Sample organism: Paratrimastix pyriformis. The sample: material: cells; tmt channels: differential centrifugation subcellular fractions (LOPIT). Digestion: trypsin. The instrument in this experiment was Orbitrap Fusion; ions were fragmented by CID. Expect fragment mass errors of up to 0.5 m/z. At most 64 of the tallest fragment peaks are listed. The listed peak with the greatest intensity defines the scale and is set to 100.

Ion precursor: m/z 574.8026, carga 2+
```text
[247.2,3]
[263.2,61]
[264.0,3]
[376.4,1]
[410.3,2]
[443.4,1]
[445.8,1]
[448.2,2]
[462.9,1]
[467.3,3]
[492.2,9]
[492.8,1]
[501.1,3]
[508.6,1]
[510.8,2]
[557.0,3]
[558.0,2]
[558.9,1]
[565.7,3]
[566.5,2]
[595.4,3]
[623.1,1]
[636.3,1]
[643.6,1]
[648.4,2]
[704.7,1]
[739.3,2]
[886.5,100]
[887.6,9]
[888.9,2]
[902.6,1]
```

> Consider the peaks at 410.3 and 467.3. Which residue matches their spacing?
A gap of 57.0 fits glycine (G), residue mass 57.0.

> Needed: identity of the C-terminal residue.
Phenylalanine [F].

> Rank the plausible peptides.
[TMT6plex]-FAFSGFPF (99%)

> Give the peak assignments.
| m/z | ion |
|---|---|
| 263.2 | y2 |
| 410.3 | y3 |
| 467.3 | y4 |
| 595.4 | b3 |
| 886.5 | b6 |
| 565.7 | precursor-H2O++ |
| 887.6 | b6 13C |

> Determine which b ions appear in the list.
b3 and b6.

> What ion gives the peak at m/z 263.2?
Ion: y2. m/z: 263.2. Corresponds to the last 2 residues (PF), charge 1+.

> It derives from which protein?
HECT-type E3 ubiquitin transferase (PAPYR_6785, A0ABQ8ULL0), residues 344 to 351.

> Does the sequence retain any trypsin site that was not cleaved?
No.